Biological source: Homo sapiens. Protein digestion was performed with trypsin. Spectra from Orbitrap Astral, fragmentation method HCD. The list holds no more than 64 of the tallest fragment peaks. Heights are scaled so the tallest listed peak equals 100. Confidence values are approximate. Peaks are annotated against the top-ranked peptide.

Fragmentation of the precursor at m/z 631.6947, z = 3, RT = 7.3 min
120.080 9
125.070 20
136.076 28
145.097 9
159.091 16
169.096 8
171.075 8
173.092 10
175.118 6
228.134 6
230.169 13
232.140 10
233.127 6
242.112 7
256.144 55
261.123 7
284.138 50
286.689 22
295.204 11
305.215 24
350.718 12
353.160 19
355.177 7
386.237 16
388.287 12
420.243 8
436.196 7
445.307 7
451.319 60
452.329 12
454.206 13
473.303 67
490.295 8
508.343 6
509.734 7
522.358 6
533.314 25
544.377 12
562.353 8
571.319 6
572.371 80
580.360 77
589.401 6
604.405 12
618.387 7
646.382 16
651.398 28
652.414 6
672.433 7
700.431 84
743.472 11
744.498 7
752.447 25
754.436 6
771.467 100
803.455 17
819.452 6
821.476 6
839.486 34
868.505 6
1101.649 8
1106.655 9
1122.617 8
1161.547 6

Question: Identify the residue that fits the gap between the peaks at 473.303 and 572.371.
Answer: Spacing 99.068 -> valine (V), residue mass 99.068.

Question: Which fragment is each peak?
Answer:
y1: 451.319
y2: 580.360
y3: 651.398
y4: 752.447
y5: 839.486
y5²⁺: 420.243
y7: 1122.617
b2: 473.303
b3: 572.371
b4: 700.431
b5: 771.467
y2-H2O: 562.353
b5-NH3: 754.436
a2: 445.307
a3: 544.377
a4: 672.433
a5: 743.472
int. TA-CO: 145.097
int. AP: 169.096
int. TA: 173.092
int. VQ: 228.134
int. PW-CO: 256.144
int. PW: 284.138
int. APW: 355.177
imm(W): 159.091
tag ion: 305.215

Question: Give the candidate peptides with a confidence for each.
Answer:
#1 [TMTpro]-PAVQAPWSTAEK[TMTpro]: 99%

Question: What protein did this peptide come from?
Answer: Intersectin-1 (ITSN1, Q15811), residues 718 to 729.

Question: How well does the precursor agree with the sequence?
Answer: The computed m/z is 631.6957; the error is therefore -1.6 ppm.

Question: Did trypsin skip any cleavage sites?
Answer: Zero.

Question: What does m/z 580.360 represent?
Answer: m/z: 580.360 | Ion: y2 | Description: the last 2 residues (EK), charge 1+